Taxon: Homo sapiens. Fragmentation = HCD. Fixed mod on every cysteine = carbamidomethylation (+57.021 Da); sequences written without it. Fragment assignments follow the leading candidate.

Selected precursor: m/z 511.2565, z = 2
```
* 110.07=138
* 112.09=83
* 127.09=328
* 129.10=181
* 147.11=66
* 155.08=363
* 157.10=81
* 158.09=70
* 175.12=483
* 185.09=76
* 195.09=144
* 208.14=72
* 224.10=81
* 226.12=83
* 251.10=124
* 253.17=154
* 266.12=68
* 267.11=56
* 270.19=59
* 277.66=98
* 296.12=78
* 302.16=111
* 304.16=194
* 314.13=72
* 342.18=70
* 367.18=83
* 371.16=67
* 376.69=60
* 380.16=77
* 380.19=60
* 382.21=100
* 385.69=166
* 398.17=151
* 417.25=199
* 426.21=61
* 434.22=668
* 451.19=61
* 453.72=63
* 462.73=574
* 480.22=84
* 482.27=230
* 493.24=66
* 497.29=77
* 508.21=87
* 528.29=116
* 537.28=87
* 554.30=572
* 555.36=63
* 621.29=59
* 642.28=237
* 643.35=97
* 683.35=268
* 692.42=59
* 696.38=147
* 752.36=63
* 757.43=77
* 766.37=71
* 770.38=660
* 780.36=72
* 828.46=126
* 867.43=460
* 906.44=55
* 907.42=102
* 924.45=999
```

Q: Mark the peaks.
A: 175.12 is y1, 304.16 is y2, 417.25 is y3, 554.30 is y4, 277.66 is y4(2+), 683.35 is y5, 342.18 is y5(2+), 770.38 is y6, 385.69 is y6(2+), 867.43 is y7, 434.22 is y7(2+), 924.45 is y8, 462.73 is y8(2+), 155.08 is b2, 158.09 is y1-NH3, 537.28 is y4-NH3, 752.36 is y6-H2O, 376.69 is y6-H2O(2+), 906.44 is y8-H2O, 907.42 is y8-NH3, 453.72 is y8-H2O(2+), 127.09 is a2, 157.10 is int PS-CO, 185.09 is int PS, 267.11 is int EH, 296.12 is int PSE-H2O, 314.13 is int PSE, 371.16 is int GPSE, 380.19 is int EHI, 451.19 is int PSEH, 110.07 is imm. H, 112.09 is imm. R-NH3

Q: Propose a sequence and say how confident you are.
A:
  PGPSEHIER (very strong)

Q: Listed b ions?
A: b2.

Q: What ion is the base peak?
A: The signal at m/z 924.45 corresponds to y8, namely the last 8 residues (GPSEHIER), charge 1+.

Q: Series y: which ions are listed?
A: y1, y2, y3, y4, y5, y6, y7 and y8.

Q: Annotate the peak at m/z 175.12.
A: The ion at m/z 175.12 is y1, corresponding to the last residue (R), charge 1+.